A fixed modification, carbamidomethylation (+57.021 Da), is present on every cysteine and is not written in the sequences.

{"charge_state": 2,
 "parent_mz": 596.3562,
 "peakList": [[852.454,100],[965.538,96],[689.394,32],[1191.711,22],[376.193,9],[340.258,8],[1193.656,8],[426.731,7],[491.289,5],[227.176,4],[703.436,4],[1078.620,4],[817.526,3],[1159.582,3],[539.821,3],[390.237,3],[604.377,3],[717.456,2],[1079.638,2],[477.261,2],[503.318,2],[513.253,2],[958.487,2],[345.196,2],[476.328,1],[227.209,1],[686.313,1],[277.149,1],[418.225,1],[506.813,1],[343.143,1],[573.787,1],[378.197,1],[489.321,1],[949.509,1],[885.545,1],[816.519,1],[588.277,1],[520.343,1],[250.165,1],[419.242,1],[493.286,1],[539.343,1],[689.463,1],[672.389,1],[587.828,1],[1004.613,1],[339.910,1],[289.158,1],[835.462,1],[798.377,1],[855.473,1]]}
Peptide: LLIYK(+72.02)ISNR [90%]
Mods: lactylation on K5
Formula: C55H94N14O15
Intensity explained: 82%
Bond coverage: 7 of 8
Source protein: Precursor polypeptide (AA -10 to 121) (413 is 1st base in codon) (Igkv1-117, A2NV19)
Position in protein: 70-78
Species: Mus musculus
Order not fixed by the main ion series: N8-R9
Annotated peaks: 289.158 (y2) | 376.193 (y3) | 689.394 (y5) | 345.196 (y5 2+) | 852.454 (y6) | 426.731 (y6 2+) | 965.538 (y7) | 1078.620 (y8) | 227.176 (b2) | 340.258 (b3) | 503.318 (b4) | 703.436 (b5) | 816.519 (b6) | 885.545 (b7-H2O) | 1191.711 (prec) | 390.237 (internal-LIY)

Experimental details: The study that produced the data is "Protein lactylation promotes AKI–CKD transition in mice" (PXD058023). Origin (species): Mus musculus. Protease used: trypsin. Instrument of acquisition: timsTOF Pro. The peak lists were processed by MaxQuant, which moves fragments of known charge to their 1+ m/z.